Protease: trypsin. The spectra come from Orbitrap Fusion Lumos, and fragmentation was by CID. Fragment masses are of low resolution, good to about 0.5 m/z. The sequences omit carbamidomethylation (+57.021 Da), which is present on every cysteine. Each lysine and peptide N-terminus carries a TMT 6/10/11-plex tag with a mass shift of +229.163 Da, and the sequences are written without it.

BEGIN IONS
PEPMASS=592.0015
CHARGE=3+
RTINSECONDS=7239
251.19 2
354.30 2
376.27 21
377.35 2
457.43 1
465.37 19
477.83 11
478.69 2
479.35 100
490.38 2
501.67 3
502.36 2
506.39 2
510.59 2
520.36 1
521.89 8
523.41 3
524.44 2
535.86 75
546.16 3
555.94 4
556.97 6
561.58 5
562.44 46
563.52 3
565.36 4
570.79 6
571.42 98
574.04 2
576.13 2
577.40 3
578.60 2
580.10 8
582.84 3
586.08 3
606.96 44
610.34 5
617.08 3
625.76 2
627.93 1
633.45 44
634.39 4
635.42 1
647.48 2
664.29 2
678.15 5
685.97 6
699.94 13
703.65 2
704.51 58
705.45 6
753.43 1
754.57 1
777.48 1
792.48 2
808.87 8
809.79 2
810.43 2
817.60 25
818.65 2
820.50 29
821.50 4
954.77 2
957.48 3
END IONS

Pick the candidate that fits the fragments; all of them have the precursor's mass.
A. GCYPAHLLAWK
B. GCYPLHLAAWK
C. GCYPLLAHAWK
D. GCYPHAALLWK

GCYPLHLAAWK, candidate B.

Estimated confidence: very strong, 99%
Peak assignments:
m/z 376.27: y1+
m/z 377.35: y1+ iso1
m/z 477.83: y6++
m/z 479.35: b6++
m/z 535.86: b7++
m/z 562.44: y2+
m/z 563.52: y2+ iso1
m/z 571.42: b8++
m/z 582.84: y8++
m/z 606.96: b9++
m/z 610.34: b3+
m/z 633.45: y3+
m/z 634.39: y3+ iso1
m/z 699.94: b10++
m/z 704.51: y4+
m/z 705.45: y4+ iso1
m/z 817.60: y5+
m/z 818.65: y5+ iso1
m/z 820.50: b5+
m/z 821.50: b5+ iso1
m/z 957.48: b6+